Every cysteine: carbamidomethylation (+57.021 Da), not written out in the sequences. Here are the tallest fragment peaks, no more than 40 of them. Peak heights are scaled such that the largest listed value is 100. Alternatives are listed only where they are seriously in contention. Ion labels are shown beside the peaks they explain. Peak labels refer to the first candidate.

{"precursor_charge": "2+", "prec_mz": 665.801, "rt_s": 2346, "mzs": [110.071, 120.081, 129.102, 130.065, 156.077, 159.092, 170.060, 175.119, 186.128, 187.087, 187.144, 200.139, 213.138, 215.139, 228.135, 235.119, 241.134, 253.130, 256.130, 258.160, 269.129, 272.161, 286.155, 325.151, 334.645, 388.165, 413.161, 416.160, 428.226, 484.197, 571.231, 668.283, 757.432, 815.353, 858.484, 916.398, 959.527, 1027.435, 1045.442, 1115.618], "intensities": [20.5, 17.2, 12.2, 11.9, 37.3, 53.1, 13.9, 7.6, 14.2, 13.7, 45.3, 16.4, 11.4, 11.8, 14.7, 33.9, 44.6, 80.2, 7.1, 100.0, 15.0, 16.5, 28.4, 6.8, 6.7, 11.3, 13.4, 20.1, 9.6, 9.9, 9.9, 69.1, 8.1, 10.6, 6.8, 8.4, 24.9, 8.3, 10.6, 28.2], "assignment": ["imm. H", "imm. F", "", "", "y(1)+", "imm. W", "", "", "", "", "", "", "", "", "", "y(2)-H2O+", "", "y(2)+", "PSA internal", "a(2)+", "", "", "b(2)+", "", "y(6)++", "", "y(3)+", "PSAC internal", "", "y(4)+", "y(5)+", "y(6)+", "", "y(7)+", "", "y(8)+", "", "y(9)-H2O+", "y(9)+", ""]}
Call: WVETFPSACPH [almost certain]
Mods: only the fixed ones | Chemical formula: C61H83N15O17S | Backbone bonds with an ion: 9 of 10 | Observed mass: 1329.587 Da

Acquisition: Taxon: Homo sapiens. Sample details: clinical group: histologically normal; time: adult; material: kidney; extract: basic reversed-phase peptide fractionation; method: basic reversed-phase fractionation, LTQ Orbitrap Velos; fraction: 19. Dissociation method: HCD.